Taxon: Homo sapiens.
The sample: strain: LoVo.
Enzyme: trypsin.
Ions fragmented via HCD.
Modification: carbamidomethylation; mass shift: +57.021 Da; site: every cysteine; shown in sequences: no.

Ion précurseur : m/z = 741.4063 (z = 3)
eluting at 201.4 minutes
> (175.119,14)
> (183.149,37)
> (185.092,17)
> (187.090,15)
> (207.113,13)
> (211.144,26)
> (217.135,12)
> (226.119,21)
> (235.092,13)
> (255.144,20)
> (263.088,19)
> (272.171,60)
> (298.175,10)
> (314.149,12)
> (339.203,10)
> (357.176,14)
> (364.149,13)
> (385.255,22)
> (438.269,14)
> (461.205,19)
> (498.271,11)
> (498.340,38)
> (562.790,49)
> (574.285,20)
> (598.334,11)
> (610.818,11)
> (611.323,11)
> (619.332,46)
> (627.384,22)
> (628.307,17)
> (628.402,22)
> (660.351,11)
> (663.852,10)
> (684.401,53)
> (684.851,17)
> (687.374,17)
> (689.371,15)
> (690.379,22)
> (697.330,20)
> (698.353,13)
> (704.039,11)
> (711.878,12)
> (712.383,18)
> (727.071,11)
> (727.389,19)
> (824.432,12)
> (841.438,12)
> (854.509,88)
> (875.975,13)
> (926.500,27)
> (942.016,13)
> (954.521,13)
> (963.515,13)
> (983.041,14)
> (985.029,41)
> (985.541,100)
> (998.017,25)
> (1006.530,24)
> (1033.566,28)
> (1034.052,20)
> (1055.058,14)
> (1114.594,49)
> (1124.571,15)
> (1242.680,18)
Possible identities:
1. [Carbamyl]-LPSFELLHKEMLGGEIIPR (80%)
2. LPSFELLHK[Carbamyl]EMLGGEIIPR (20%)
Protein match: DNA damage-binding protein 1 (DDB1, Q16531)
Location: 571-589
Species: Homo sapiens
Assigned peaks (best match): {"y1": 175.119, "IP-CO internal": 183.149, "PS internal": 185.092, "IP internal": 211.144, "y2-NH3": 255.144, "y2": 272.171, "LGGE internal": 357.176, "SFE internal": 364.149, "y3": 385.255, "PSFE internal": 461.205, "y4": 498.340, "PSFEL internal": 574.285, "b10-NH3^2": 610.818, "b10-NH3^2 M+1": 611.323, "b10^2": 619.332, "y5": 627.384, "y6": 684.401, "b11^2": 684.851, "PSFELL internal": 687.374, "y18^3": 689.371, "y12^2": 690.379, "y8": 854.509, "y17^2": 985.029, "y9": 985.541, "y18^2": 1033.566, "y10": 1114.594, "y11": 1242.680}